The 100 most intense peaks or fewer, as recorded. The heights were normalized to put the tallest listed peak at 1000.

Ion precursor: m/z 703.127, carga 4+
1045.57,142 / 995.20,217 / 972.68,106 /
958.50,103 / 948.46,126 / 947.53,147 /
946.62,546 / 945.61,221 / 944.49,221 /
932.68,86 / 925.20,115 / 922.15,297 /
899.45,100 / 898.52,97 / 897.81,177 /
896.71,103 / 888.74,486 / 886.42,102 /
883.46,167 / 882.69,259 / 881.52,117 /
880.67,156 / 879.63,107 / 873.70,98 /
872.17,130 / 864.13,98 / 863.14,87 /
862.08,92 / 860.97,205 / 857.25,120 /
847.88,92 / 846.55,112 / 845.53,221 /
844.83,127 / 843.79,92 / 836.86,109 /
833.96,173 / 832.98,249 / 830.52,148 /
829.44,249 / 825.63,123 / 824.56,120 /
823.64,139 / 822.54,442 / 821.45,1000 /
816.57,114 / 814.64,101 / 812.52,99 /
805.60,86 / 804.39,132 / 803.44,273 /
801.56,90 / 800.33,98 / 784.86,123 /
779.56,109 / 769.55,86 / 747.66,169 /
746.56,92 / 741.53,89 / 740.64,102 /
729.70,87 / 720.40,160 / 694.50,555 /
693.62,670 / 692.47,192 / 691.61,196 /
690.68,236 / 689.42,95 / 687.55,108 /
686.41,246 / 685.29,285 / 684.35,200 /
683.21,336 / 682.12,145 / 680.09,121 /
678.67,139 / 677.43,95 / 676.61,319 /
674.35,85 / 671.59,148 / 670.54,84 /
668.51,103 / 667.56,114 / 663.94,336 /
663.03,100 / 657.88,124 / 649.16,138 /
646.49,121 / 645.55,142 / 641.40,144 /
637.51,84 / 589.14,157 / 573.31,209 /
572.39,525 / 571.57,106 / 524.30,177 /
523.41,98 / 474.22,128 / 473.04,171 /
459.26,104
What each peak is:
* 821.45 = b(8)
* 946.62 = y(18)++
* 572.39 = y(6)
* 822.54 = b(8) M+1
* 829.44 = y(8)
* 995.20 = y(19)++
* 573.31 = y(6) M+1
* 524.30 = b(5)
* 720.40 = b(7)
* 830.52 = y(8) M+1
* 1045.57 = y(10) or y(20)++
* 958.50 = y(9)
Call: VPEVVPVTPPPVEEPVVSEEQPATGVK
Confidence: 90%
Other possibilities: none
Monoisotopic mass: 2808.4797 Da; Matched intensity: 22%; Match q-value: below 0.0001; Order not shown by the fragments: V1-V5, P6-V7, P10-S18, E20-Q21, P22-K27

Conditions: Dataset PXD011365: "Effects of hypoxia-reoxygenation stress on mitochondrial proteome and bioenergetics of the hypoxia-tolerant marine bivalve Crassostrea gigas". This sample is of Magallana gigas origin. Sample details: material: gill mitochondria; extract: phosphoprotein-enriched mitochondrial proteins. Digest: trypsin. The fragment scans are low resolution (about ±0.5 m/z).